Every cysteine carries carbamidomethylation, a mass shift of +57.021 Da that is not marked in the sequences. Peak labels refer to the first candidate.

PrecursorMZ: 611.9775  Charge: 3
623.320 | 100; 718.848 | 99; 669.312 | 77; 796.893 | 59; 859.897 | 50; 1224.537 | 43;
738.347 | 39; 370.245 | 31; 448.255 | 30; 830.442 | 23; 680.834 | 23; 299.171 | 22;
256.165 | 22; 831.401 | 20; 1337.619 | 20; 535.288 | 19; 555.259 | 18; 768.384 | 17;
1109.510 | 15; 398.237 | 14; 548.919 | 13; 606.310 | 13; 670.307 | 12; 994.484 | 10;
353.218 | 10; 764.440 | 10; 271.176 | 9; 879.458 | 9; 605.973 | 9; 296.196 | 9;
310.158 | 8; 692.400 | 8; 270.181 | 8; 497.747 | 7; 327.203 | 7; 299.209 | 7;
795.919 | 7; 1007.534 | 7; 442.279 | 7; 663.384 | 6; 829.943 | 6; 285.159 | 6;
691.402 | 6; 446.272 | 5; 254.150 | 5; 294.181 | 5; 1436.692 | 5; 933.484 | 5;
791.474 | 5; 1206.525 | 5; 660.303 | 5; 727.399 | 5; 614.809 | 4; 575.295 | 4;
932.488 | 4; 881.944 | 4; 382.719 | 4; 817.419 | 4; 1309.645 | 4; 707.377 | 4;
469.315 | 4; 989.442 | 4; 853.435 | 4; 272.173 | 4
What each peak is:
ion	m/z
y2	294.181
y4	448.255
y5	535.288
y6	663.384
y7++	382.719
y8	879.458
y9	994.484
y9++	497.747
y10	1109.510
y10++	555.259
y11	1224.537
y12	1337.619
y12++	669.312
y13	1436.692
y13++	718.848
y14++	768.384
y15++	796.893
y16++	853.435
y17++	881.944
b4	299.171
b5	398.237
y11-H2O	1206.525
y12-H2O++	660.303
a4	271.176
a5	370.245
prec-H2O+++	605.973
prec-NH3+++	606.310
int. GVV	256.165
int. LGV	270.181
int. GLGV	327.203
Call: AGLGVVLDDDDTKSPGFK, confident, 99%
Formula: C80H128N20O29 | Calculated mass: 1832.9156 Da | Precursor error: -2.7 ppm | Intensity explained: 58% | Bond coverage: 15 of 17 | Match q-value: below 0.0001 | Protein's organism: Myxococcus xanthus | Precursor neutral mass: 1832.911 Da

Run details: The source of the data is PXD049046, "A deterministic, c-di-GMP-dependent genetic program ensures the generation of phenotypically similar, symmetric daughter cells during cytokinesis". The biological source of the sample is Myxococcus xanthus. Sample conditions: material: cells; treatment: biotin 100 µM and cephalexin 35 µg/ml; time: 4 h; medium: 1% CTT liquid medium; extract: streptavidin enrichment of biotinylated proteins, on-bead tryptic digest. Protease for the digest: trypsin. These are HCD spectra acquired on Orbitrap Exploris 480.